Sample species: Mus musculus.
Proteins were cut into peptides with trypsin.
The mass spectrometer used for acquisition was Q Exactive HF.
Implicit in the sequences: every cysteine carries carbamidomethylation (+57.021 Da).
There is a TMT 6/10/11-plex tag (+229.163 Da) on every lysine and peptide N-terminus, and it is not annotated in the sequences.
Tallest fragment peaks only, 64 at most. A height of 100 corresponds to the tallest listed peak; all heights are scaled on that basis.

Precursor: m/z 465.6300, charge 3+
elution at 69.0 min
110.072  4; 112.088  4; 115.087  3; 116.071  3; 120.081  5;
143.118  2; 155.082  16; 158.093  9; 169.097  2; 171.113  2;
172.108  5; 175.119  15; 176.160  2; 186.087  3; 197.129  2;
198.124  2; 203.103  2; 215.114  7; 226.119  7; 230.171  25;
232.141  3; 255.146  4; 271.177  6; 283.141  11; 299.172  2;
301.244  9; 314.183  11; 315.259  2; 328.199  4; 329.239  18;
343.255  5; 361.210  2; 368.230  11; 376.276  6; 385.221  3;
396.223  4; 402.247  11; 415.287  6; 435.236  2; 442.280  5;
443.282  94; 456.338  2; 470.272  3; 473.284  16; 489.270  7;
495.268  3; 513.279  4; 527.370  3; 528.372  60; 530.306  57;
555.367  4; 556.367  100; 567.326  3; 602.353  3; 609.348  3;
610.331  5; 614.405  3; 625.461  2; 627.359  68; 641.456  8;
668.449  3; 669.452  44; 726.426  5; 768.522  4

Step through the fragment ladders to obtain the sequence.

The uncharged mass of the precursor at m/z 465.6300 (3+) is 1393.868 Da.

The y series goes from the C-terminus, and its starting value is water plus a proton (19.018):
y1 175.119: +156.101 = R
y2 232.141: +57.022 = G
y4 402.247: +170.106 = perhaps A + V, or G + L/I (order unknown)
y5 473.284: +71.037 = A
y6 530.306: +57.022 = G
y7 627.359: +97.053 = P
y8 726.426: +99.067 = V
What is left from the last y ion to MH+: 668.45 = a stretch that the mass alone does not identify

b fragments, read from the N-terminus, starting with one proton (1.007):
b1 329.239: +328.232 = V with the terminal +229.16
b2 443.282: +114.043 = N
b3 556.367: +113.085 = L/I
b4 669.452: +113.085 = L/I
b5 768.522: +99.070 = V

These steps get as far as VNLLVPGA[170.106 Da]GR, leaving the gaps open. Each L may be isoleucine.

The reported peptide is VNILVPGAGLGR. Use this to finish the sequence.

GL accounts for the 170.106 gap (calc. 170.106).
Peptide mass: 1393.861 Da (calculated).

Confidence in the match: high, 99%
Peaks accounted for:
y1+: 175.119
y2+: 232.141
y4+: 402.247
y5+: 473.284
y6+: 530.306
y7+: 627.359
y7++: 314.183
y8+: 726.426
b1+: 329.239
b2+: 443.282
b3+: 556.367
b4+: 669.452
b5+: 768.522
y1-NH3+: 158.093
y2-NH3+: 215.114
y3-NH3+: 328.199
y4-NH3+: 385.221
y6-NH3+: 513.279
y7-NH3+: 610.331
a1+: 301.244
a2+: 415.287
a3+: 528.372
a4+: 641.456
int GL-CO: 143.118
int PG: 155.082
int GL: 171.113
int GAG: 186.087
int VP: 197.129
int PGA: 226.119
int PGAG: 283.141
int GAGL: 299.172
int PGAGL: 396.223
imm R-NH3: 112.088
intact tag: 230.171